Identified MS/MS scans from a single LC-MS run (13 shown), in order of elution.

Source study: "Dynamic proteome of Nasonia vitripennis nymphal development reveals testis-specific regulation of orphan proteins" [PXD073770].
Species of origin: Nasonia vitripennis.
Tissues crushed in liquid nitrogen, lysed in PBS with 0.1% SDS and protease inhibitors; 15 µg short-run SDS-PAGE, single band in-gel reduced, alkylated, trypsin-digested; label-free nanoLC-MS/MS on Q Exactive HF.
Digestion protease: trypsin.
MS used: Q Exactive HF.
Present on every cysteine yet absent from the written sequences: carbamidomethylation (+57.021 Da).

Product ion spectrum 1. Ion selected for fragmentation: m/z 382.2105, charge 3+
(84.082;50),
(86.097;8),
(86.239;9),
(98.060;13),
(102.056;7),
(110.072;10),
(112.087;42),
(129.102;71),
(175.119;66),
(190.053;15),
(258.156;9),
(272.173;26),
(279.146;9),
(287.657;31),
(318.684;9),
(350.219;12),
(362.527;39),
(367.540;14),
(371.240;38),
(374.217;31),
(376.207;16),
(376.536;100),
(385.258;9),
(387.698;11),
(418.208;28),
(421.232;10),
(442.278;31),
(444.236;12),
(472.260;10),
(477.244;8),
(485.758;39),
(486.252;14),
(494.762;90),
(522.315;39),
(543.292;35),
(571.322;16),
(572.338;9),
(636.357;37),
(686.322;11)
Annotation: [(175.119, "y1+"), (418.208, "y3+"), (287.657, "y4++"), (387.698, "y6++"), (444.236, "y7++"), (494.762, "y8++"), (258.156, "b2+"), (371.240, "b3+"), (442.278, "b4+"), (571.322, "b5+"), (421.232, "b7++"), (485.758, "b8++"), (279.146, "y4-NH3++"), (686.322, "y5-NH3+"), (486.252, "y8-NH3++"), (477.244, "b8-NH3++"), (376.207, "parent-H2O+++"), (376.536, "parent-NH3+++"), (86.097, "Imm-L/I"), (102.056, "Imm-E"), (112.087, "Imm-R-NH3")]
Possible identities:
1. RTLAERNER | 99%

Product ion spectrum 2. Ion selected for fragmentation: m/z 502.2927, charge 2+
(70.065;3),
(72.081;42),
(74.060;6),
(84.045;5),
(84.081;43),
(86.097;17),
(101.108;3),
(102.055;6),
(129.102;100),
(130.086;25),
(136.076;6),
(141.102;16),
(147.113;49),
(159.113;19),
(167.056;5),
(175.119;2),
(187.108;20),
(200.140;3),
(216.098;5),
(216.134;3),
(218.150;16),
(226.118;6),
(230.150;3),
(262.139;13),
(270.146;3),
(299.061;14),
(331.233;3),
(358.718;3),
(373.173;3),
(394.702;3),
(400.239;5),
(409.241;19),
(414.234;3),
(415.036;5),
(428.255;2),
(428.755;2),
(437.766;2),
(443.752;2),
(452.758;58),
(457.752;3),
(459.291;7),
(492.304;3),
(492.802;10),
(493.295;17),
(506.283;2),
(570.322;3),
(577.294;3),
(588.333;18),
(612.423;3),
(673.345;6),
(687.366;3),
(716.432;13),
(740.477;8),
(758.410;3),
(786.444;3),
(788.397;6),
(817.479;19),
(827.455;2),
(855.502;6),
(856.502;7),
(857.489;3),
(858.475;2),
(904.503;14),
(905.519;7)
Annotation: [(147.113, "y1+"), (218.150, "y2+"), (331.233, "y3+"), (459.291, "y4+"), (230.150, "y4++"), (588.333, "y5+"), (716.432, "y6+"), (358.718, "y6++"), (817.479, "y7+"), (409.241, "y7++"), (904.503, "y8+"), (452.758, "y8++"), (187.108, "b2+"), (673.345, "b6+"), (786.444, "b7+"), (129.102, "y1-H2O+"), (130.086, "y1-NH3+"), (200.140, "y2-H2O+"), (570.322, "y5-H2O+"), (400.239, "y7-H2O++"), (443.752, "y8-H2O++"), (270.146, "b3-H2O+"), (159.113, "a2+"), (72.081, "Imm-V"), (74.060, "Imm-T"), (84.045, "Imm-E-H2O"), (84.081, "Imm-K-NH3"), (86.097, "Imm-L/I"), (101.108, "Imm-K"), (102.055, "Imm-E")]
Possible identities:
1. VSTKEQLAK | 99%

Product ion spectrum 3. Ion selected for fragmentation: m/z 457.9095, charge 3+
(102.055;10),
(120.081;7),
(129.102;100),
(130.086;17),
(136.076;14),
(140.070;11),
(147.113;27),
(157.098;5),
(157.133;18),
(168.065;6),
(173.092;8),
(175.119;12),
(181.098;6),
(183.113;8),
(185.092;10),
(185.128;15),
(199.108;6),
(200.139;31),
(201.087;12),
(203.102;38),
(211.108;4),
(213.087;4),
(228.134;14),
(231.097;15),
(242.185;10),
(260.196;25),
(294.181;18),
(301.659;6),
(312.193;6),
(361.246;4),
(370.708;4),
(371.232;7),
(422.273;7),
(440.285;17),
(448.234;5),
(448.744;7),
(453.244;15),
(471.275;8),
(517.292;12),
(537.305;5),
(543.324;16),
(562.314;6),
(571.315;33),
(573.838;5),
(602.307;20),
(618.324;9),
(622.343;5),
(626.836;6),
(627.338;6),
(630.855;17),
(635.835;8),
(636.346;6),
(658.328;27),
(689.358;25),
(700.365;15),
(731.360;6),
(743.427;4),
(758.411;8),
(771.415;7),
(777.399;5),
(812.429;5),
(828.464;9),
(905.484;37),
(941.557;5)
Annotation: [(147.113, "y1+"), (294.181, "y2+"), (422.273, "y3+"), (537.305, "y4+"), (700.365, "y5+"), (828.464, "y6+"), (471.275, "y7++"), (571.315, "y9++"), (635.835, "y10++"), (231.097, "b2+"), (129.102, "y1-H2O+"), (130.086, "y1-NH3+"), (562.314, "y9-H2O++"), (626.836, "y10-H2O++"), (213.087, "b2-H2O+"), (203.102, "a2+"), (102.055, "Imm-E"), (120.081, "Imm-F"), (136.076, "Imm-Y"), (627.338, "y10-H2O++ isotope")]
Possible identities:
1. TEAELKYDKFK | 99%

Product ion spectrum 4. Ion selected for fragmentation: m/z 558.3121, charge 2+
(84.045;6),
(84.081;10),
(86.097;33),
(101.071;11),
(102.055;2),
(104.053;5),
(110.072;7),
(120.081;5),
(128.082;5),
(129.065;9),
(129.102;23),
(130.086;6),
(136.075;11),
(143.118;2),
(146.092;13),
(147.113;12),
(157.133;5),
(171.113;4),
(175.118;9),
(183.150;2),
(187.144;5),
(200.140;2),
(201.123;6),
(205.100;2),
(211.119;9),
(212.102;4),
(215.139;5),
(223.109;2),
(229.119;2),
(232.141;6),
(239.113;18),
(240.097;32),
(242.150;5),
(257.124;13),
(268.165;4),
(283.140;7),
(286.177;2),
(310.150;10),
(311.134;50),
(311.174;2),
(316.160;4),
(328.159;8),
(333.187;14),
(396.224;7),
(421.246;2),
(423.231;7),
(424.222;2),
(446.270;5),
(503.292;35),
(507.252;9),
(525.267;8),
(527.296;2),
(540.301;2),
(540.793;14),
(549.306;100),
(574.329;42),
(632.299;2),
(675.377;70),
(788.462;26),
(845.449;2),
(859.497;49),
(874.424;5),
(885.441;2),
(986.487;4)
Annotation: [(175.118, "y1+"), (232.141, "y2+"), (333.187, "y3+"), (446.270, "y4+"), (503.292, "y5+"), (574.329, "y6+"), (675.377, "y7+"), (788.462, "y8+"), (859.497, "y9+"), (257.124, "b2+"), (328.159, "b3+"), (316.160, "y3-NH3+"), (421.246, "y9-H2O++"), (239.113, "b2-H2O+"), (240.097, "b2-NH3+"), (310.150, "b3-H2O+"), (311.134, "b3-NH3+"), (423.231, "b4-H2O+"), (424.222, "b4-NH3+"), (525.267, "b5-NH3+"), (101.071, "a1+"), (549.306, "parent-H2O++"), (129.065, "AG internal"), (143.118, "GI-CO internal"), (171.113, "GI internal"), (187.144, "LT-CO internal"), (215.139, "LT internal"), (242.150, "AGI internal"), (268.165, "ALT-H2O internal"), (286.177, "ALT internal"), (84.045, "Imm-Q-NH3"), (86.097, "Imm-L/I")]
Possible identities:
1. QQALTAGITGR | 99%

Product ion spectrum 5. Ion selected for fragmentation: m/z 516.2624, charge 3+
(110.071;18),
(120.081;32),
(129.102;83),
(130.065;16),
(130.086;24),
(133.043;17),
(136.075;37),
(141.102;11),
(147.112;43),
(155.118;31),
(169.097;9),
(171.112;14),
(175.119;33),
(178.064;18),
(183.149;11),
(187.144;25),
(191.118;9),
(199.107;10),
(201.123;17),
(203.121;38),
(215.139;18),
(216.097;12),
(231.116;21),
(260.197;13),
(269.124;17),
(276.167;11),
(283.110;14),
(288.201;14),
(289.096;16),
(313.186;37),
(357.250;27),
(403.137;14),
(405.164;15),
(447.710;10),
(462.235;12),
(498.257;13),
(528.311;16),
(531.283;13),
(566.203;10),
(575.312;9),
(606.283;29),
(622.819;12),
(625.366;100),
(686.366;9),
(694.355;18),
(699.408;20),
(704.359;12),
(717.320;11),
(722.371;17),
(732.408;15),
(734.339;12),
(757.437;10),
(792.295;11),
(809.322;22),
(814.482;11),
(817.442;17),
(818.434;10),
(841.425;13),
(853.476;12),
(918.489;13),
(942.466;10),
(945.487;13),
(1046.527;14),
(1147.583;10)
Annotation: [(147.112, "y1+"), (260.197, "y2+"), (357.250, "y3+"), (528.311, "y5+"), (625.366, "y6+"), (313.186, "y6++"), (853.476, "y8+"), (289.096, "b2+"), (403.137, "b3+"), (566.203, "b4+"), (809.322, "b6+"), (405.164, "b6++"), (129.102, "y1-H2O+"), (130.086, "y1-NH3+"), (792.295, "b6-NH3+"), (133.043, "a1+"), (269.124, "PGN internal"), (136.075, "Imm-Y")]
Possible identities:
1. CQNYKDLPGNPLK | 99%

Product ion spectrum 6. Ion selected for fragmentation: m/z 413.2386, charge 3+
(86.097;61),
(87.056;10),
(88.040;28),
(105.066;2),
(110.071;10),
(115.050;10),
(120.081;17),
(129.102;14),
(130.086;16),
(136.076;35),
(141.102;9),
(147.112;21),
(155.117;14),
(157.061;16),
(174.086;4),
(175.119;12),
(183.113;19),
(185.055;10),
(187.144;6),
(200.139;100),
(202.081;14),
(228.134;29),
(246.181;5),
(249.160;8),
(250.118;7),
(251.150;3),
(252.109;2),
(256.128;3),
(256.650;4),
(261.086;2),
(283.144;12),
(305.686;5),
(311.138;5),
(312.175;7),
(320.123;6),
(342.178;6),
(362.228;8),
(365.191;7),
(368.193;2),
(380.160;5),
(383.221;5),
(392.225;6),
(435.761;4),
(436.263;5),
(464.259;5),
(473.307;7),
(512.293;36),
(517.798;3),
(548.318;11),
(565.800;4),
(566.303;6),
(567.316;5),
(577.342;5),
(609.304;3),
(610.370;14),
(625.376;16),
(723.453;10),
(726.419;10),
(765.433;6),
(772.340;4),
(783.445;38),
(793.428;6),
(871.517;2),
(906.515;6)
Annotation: [(175.119, "y1+"), (312.175, "y2+"), (512.293, "y4+"), (256.650, "y4++"), (625.376, "y5+"), (783.445, "y7+"), (392.225, "y7++"), (228.134, "b2+"), (342.178, "b3+"), (726.419, "b7+"), (765.433, "y7-H2O+"), (383.221, "y7-H2O++"), (87.056, "a1+"), (200.139, "a2+"), (86.097, "Imm-L/I"), (110.071, "Imm-H")]
Possible identities:
1. NINLGTIVTHR | 99%

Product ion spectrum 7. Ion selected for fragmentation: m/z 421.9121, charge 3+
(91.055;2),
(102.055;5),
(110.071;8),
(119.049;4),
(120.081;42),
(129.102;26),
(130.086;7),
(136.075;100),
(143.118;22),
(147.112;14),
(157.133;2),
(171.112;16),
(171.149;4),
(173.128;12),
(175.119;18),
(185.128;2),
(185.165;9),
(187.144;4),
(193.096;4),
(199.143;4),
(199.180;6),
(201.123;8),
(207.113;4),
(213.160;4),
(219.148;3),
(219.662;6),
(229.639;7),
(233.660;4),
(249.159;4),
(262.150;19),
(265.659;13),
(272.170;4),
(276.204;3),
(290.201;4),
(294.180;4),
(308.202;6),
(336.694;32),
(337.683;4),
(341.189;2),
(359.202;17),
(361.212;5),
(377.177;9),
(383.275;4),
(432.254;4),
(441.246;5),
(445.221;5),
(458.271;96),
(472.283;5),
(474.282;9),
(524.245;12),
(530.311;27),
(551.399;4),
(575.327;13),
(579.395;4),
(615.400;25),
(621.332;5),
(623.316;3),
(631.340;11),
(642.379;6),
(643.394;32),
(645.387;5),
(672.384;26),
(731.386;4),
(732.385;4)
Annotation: [(458.271, "y4+"), (229.639, "y4++"), (621.332, "y5+"), (383.275, "b3+"), (530.311, "b4+"), (265.659, "b4++"), (643.394, "b5+"), (441.246, "y4-NH3+"), (359.202, "y6-NH3++"), (579.395, "b5-CH4SO+"), (615.400, "a5+"), (341.189, "PSR internal"), (136.075, "Imm-Y")]
Possible identities:
1. IRIM(+15.99)LYPSRV | 99%
Further peaks fit a co-eluting peptide: KLTVAEVFDSR/3 at m/z 422.23, with y1+ 175.119, y2+ 262.150, y3+ 377.177, y4+ 524.245, y5+ 623.316, b6+ 642.379

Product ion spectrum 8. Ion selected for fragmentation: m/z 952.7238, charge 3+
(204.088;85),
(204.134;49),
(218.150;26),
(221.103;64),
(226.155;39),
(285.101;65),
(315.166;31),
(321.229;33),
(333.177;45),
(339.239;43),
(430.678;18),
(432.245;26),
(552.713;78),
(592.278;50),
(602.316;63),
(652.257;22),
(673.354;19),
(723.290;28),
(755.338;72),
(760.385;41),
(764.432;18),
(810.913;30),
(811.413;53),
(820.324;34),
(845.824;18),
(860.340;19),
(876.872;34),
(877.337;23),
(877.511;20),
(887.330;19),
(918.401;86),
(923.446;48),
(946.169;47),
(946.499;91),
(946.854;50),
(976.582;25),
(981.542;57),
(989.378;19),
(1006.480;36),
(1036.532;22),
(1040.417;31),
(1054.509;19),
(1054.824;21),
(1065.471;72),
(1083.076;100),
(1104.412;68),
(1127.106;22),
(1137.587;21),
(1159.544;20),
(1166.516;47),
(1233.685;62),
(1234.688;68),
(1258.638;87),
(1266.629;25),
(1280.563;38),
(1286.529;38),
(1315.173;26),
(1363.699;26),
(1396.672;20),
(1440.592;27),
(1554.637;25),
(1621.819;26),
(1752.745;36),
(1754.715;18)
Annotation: [(204.134, "y2+"), (333.177, "y3+"), (432.245, "y4+"), (592.278, "y5+"), (755.338, "y6+"), (918.401, "y7+"), (1065.471, "y8+"), (1166.516, "y9+"), (1280.563, "y10+"), (1440.592, "y11+"), (1554.637, "y12+"), (1752.745, "y14+"), (876.872, "y14++"), (1286.529, "y21++"), (285.101, "b2+"), (652.257, "b5+"), (723.290, "b6+"), (430.678, "b7++"), (1104.412, "b9+"), (552.713, "b9++"), (845.824, "b14++"), (315.166, "y3-H2O+"), (221.103, "b2-CH4SO+"), (1040.417, "b9-CH4SO+")]
Possible identities:
1. M(+15.99)HGYFAHEDPTNCNTFYYCVEGK | 99%
Further peaks fit a co-eluting peptide: KPLPDNVIVQEPKEETLYSAPASEAK/3 at m/z 951.83, with y2+ 218.150, b2+ 226.155, b3+ 339.239, y6+ 602.316, y7+ 673.354, y8+ 760.385, b7+ 764.432, b8+ 877.511, y9+ 923.446, b9+ 976.582, y10+ 1036.532, b11+ 1233.685

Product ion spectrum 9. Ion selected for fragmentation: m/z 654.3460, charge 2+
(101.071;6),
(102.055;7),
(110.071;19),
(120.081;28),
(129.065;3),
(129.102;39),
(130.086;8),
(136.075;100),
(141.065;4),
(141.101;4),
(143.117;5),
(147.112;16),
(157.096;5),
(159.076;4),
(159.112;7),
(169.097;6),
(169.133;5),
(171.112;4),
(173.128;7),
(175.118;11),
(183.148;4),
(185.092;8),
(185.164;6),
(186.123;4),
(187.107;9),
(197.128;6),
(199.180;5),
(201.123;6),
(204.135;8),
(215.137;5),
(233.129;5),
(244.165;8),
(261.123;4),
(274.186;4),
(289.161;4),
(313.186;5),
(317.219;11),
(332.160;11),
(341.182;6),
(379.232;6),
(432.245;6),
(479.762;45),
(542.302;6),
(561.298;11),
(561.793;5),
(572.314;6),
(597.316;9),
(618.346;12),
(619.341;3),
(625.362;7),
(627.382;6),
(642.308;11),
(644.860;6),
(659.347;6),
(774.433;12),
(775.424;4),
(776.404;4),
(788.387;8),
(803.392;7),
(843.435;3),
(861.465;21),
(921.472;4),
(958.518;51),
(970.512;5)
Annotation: [(147.112, "y1+"), (204.135, "y2+"), (317.219, "y3+"), (432.245, "y4+"), (618.346, "y6+"), (774.433, "y8+"), (861.465, "y9+"), (958.518, "y10+"), (479.762, "y10++"), (561.298, "y11++"), (187.107, "b2+"), (129.102, "y1-H2O+"), (130.086, "y1-NH3+"), (186.123, "y2-H2O+"), (169.097, "b2-H2O+"), (332.160, "b3-H2O+"), (159.112, "a2+"), (143.117, "IG-CO internal"), (157.096, "GV internal"), (171.112, "IG internal"), (185.092, "PS internal"), (233.129, "YP-CO internal"), (261.123, "YP internal"), (341.182, "PSGV internal"), (136.075, "Imm-Y")]
Possible identities:
1. VSYPSGVSVDIGK | 99%

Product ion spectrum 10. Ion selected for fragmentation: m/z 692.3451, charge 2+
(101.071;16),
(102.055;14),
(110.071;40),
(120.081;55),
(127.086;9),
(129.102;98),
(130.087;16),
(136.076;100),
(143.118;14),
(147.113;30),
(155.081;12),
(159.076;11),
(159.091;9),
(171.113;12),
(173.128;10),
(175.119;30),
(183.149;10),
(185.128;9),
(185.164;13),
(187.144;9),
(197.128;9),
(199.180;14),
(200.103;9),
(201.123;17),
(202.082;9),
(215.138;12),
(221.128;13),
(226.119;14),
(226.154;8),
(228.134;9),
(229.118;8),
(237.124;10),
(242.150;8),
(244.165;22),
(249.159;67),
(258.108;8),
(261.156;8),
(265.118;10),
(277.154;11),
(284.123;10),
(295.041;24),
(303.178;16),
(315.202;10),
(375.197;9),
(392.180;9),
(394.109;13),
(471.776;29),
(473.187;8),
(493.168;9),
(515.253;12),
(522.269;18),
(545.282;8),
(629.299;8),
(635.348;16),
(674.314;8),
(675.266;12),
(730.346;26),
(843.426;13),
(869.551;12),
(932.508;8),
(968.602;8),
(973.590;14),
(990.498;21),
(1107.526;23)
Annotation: [(147.113, "y1+"), (261.156, "y2+"), (375.197, "y3+"), (522.269, "y4+"), (635.348, "y5+"), (1107.526, "y9+"), (277.154, "b2+"), (392.180, "b3+"), (129.102, "y1-H2O+"), (130.087, "y1-NH3+"), (249.159, "a2+"), (473.187, "DEEV internal"), (102.055, "Imm-E"), (120.081, "Imm-F"), (136.076, "Imm-Y")]
Possible identities:
1. YIDEEVIFNNK | 99%

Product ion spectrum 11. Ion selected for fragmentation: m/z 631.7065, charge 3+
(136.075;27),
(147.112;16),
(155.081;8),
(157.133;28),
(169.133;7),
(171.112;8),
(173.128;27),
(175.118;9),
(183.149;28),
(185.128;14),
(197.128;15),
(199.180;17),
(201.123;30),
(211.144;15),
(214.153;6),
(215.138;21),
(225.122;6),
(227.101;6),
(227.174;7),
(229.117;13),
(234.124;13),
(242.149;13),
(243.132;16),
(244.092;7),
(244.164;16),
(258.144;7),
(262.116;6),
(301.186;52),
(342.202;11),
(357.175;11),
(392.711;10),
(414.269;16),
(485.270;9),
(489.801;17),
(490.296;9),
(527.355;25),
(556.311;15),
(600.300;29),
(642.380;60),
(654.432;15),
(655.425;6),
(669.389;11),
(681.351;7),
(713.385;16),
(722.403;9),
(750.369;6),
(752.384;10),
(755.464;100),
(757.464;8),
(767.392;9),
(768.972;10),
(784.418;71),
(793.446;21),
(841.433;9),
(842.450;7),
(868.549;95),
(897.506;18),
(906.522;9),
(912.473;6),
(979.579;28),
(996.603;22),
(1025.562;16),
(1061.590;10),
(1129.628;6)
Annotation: [(147.112, "y1+"), (244.164, "y2+"), (301.186, "y3+"), (414.269, "y4+"), (527.355, "y5+"), (642.380, "y6+"), (755.464, "y7+"), (868.549, "y8+"), (996.603, "y9+"), (185.128, "b2+"), (556.311, "b5+"), (669.389, "b6+"), (784.418, "b7+"), (392.711, "b7++"), (897.506, "b8+"), (1025.562, "b9+"), (979.579, "y9-NH3+"), (489.801, "y9-H2O++"), (490.296, "y9-NH3++"), (767.392, "b7-NH3+"), (157.133, "a2+"), (155.081, "GP internal"), (171.112, "LG internal"), (199.180, "LL-CO internal"), (201.123, "ID-CO internal"), (214.153, "IQ-CO internal"), (215.138, "EI-CO internal"), (225.122, "EI-H2O internal"), (227.174, "LL internal"), (229.117, "ID internal"), (242.149, "IQ internal"), (243.132, "EI internal"), (244.092, "NE internal"), (342.202, "IDI internal"), (357.175, "NEI internal"), (485.270, "IKNE internal")]
Possible identities:
1. AIKNEIDIQLLDLLGPK | 99%

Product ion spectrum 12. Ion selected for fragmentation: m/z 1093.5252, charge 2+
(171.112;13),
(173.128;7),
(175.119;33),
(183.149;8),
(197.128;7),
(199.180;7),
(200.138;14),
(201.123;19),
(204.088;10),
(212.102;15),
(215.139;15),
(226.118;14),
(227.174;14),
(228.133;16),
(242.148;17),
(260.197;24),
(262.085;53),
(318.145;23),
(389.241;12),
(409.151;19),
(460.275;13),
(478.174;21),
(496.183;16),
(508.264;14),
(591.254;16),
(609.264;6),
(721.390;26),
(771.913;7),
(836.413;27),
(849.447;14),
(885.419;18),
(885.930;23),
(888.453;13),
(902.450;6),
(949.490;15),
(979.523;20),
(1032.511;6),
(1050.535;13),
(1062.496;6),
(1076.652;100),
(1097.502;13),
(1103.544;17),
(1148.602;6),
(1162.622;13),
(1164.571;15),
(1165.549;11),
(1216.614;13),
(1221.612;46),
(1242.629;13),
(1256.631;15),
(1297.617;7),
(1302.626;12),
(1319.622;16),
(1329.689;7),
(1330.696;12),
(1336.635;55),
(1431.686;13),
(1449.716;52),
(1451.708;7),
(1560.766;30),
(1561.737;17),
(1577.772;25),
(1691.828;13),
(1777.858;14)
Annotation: [(260.197, "y2+"), (389.241, "y3+"), (460.275, "y4+"), (721.390, "y6+"), (836.413, "y7+"), (949.490, "y8+"), (1050.535, "y9+"), (1164.571, "y10+"), (1221.612, "y11+"), (1336.635, "y12+"), (1449.716, "y13+"), (1577.772, "y14+"), (262.085, "b2+"), (409.151, "b3+"), (496.183, "b4+"), (609.264, "b5+"), (1319.622, "y12-NH3+"), (1431.686, "y13-H2O+"), (1560.766, "y14-NH3+"), (478.174, "b4-H2O+"), (591.254, "b5-H2O+"), (173.128, "SL-CO internal"), (197.128, "TL-H2O internal"), (201.123, "SL internal"), (215.139, "TL internal"), (242.148, "LQ internal")]
Possible identities:
1. TCFSLQLDGNTLDNFAELK | 99%

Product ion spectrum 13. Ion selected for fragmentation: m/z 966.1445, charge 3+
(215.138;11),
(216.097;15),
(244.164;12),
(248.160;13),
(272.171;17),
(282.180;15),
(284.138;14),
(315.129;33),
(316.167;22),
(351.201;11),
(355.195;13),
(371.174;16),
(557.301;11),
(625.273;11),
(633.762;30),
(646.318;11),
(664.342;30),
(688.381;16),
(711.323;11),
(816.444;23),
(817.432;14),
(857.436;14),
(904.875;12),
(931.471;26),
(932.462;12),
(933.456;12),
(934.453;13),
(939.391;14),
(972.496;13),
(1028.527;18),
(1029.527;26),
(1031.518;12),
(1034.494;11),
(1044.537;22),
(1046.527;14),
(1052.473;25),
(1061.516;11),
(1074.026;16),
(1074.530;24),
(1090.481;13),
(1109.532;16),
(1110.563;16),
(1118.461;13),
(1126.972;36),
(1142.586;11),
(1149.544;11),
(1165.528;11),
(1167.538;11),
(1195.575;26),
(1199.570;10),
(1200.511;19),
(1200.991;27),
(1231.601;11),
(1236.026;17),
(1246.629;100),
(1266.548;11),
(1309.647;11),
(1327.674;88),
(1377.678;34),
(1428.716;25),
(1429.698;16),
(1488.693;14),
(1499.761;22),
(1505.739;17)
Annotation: [(351.201, "y3+"), (688.381, "y6+"), (816.444, "y8+"), (931.471, "y9+"), (1044.537, "y10+"), (1327.674, "y12+"), (664.342, "y12++"), (1428.716, "y13+"), (1499.761, "y14+"), (857.436, "y16++"), (216.097, "b2+"), (1309.647, "y12-H2O+"), (1029.527, "y19-NH3++"), (1246.629, "y22-H2O++"), (1165.528, "b10-H2O+"), (1266.548, "b11-H2O+")]
Possible identities:
1. NTNGCQFFITTIATPWLDGAHTVFGK | 90%